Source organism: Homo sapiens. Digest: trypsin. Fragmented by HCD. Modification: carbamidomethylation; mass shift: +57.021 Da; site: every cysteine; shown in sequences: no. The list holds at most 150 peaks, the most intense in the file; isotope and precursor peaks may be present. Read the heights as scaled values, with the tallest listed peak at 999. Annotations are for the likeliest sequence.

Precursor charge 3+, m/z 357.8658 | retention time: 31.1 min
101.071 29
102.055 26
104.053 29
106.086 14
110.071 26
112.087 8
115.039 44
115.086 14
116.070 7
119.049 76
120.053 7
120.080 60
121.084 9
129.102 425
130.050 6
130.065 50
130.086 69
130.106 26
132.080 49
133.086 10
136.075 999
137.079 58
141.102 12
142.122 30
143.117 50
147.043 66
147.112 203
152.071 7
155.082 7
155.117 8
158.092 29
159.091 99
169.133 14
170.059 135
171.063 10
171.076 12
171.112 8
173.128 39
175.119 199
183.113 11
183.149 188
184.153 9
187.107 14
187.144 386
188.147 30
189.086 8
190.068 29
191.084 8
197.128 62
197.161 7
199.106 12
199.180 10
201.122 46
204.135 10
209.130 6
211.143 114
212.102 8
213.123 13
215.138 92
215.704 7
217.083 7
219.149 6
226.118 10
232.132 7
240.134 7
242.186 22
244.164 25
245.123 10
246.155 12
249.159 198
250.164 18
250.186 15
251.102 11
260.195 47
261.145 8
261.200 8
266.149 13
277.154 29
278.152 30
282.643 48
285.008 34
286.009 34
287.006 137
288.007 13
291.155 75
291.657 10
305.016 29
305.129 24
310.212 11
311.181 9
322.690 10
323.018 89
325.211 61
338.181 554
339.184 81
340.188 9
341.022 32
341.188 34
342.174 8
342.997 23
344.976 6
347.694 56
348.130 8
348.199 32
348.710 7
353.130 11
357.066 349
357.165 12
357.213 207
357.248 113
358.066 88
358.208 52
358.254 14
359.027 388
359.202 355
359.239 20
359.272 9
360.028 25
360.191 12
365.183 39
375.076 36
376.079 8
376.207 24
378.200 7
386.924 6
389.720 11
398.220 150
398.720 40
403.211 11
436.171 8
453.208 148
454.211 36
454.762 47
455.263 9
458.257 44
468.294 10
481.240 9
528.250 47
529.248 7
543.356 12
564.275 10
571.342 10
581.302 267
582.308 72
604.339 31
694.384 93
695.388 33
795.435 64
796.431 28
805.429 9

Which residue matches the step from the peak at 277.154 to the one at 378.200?
The gap comes to 101.046. The residue that fits is threonine (T), residue mass 101.048.

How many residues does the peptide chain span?
It has 8 residues.

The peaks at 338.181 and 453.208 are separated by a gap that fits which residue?
The distance between the peaks is 115.027, which fits the residue mass of aspartate (D), 115.027.

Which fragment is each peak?
112.087 Imm-R-NH3; 136.075 Imm-Y; 137.079 Imm-Y iso1; 158.092 y1-NH3; 175.119 y1; 187.144 int. IT-CO; 188.147 int. IT-CO iso1; 197.128 int. IT-H2O; 215.138 int. IT; 232.132 y5^3; 242.186 int. LK; 249.159 a2; 250.164 a2 iso1; 277.154 b2; 282.643 y4-NH3^2; 291.155 y4^2; 291.657 y4^2 iso1; 338.181 y2; 339.184 y2 iso1; 340.188 y2 iso2; 347.694 y5^2; 348.199 y5^2 iso1; 357.213 int. LKD; 360.191 b3-H2O; 378.200 b3; 398.220 y6^2; 398.720 y6^2 iso1; 453.208 y3; 454.211 y3 iso1; 454.762 y7^2; 455.263 y7^2 iso1; 458.257 int. TLKD; 564.275 y4-NH3; 581.302 y4; 582.308 y4 iso1; 694.384 y5; 695.388 y5 iso1; 795.435 y6; 796.431 y6 iso1

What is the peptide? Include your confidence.
* YITLKDYR (99%)